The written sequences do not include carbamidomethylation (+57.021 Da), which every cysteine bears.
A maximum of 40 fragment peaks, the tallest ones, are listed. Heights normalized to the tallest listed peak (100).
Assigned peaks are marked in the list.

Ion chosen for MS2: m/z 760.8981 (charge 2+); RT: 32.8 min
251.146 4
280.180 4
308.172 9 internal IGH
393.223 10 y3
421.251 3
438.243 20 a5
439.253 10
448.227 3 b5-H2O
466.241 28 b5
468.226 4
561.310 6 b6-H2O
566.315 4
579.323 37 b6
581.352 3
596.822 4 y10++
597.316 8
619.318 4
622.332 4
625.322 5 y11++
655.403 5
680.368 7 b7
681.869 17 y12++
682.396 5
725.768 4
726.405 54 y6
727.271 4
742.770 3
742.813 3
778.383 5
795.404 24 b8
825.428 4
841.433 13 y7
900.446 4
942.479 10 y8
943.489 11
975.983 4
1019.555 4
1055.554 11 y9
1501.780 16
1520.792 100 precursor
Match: SAIGHLTDPVHFAR
Probability correct: 99%
Mods: none
Calculated mass: 1519.7896 Da
Bond coverage: 8 of 13
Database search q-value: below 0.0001
Observed mass: 1519.782 Da
Order not fixed by the main ion series: S1-A2, P9-H11, F12-R14

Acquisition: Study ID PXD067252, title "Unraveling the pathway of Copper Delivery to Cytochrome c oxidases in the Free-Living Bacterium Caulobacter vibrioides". Source species: Caulobacter vibrioides NA1000. Recorded for this sample: strain: NA1000; material: whole cells. Digestion: trypsin. Instrument of acquisition: timsTOF Pro.